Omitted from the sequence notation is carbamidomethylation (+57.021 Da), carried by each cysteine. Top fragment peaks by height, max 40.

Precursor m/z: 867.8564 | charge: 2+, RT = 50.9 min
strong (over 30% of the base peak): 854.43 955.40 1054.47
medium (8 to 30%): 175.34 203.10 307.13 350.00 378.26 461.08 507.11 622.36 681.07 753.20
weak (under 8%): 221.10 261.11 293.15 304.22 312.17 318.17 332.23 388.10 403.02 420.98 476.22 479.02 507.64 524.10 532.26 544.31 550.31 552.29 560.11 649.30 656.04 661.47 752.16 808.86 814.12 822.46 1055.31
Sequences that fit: {"AMEGYEVTTMDEACK": "near certain"}
PTMs: only the fixed ones; Backbone bonds with an ion: 11 of 14; Observed mass: 1733.698 Da; Termini: one end was not made by the enzyme
Marked peaks:
175.34: a_2
203.10: b_2
304.22: a_3
307.13: y_2
332.23: b_3
378.26: y_3
507.11: y_4
524.10: a_5
552.29: b_5
622.36: y_5
681.07: b_6
753.20: y_6
854.43: y_7
955.40: y_8
1054.47: y_9
1055.31: y_9 isotope

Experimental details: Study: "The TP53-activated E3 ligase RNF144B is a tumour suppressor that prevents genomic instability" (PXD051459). The sample derives from Mus musculus. Conditions of this sample: material: oncogene-expressing (E1A, HRas G12V) mouse embryonic fibroblasts; genotype: control shRNA (Renilla); medium: DMEM with 10% FBS. Digestion: trypsin. Acquired on Orbitrap Eclipse with HCD. Low-resolution MS/MS; allow 0.5 m/z on fragment masses.